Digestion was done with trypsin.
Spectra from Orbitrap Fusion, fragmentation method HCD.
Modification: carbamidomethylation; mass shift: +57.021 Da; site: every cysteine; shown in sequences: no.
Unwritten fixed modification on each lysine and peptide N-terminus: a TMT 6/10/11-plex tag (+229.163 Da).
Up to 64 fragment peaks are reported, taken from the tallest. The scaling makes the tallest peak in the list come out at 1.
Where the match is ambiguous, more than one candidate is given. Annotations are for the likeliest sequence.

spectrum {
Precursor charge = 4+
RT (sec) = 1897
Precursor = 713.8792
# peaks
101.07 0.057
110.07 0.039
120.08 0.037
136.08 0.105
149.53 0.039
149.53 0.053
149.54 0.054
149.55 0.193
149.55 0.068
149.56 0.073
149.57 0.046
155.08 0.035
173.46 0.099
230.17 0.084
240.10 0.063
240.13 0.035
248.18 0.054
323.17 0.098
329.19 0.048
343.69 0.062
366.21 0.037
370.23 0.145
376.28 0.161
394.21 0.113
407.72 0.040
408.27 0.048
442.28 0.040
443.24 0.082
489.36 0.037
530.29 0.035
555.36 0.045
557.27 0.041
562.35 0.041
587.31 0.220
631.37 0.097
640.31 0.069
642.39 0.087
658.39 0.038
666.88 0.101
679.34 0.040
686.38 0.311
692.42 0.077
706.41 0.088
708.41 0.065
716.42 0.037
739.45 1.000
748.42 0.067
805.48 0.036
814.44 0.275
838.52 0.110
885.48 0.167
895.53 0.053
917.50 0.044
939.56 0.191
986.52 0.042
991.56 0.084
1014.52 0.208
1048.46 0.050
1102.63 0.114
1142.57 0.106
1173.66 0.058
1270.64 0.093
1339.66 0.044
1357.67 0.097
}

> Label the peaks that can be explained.
101.07 → imm(Q)
136.08 → imm(Y)
155.08 → PG internal
230.17 → whole tag
240.13 → PAA internal
323.17 → PGPA internal
329.19 → y3
370.23 → y7 2+
394.21 → PGPAA internal
442.28 → y4
530.29 → b2
555.36 → y5
557.27 → PGPAAY internal
587.31 → b3
642.39 → y6
658.39 → a4
686.38 → b4
739.45 → y7
748.42 → y15 2+
814.44 → b5
838.52 → y8
885.48 → b6
939.56 → y9
986.52 → a7
1014.52 → b7
1102.63 → y10
1142.57 → b8
1173.66 → y11
1270.64 → b9
1339.66 → b10-H2O
1357.67 → b10

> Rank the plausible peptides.
NWGVQAEQQSPGPAAYTVPSLLGPR
P(correct): 0.99

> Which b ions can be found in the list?
b2, b3, b4, b5, b6, b7, b8, b9 and b10.

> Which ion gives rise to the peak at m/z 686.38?
m/z 686.38 corresponds to b4, i.e. the first 4 residues (NWGV), charge 1+.

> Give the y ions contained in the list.
y3, y4, y5, y6, y7, y8, y9, y10, y11 and y15.

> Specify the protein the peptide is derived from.
Ciliary microtubule associated protein 1B (CIMAP1B, A8MYP8), residues 129 to 153.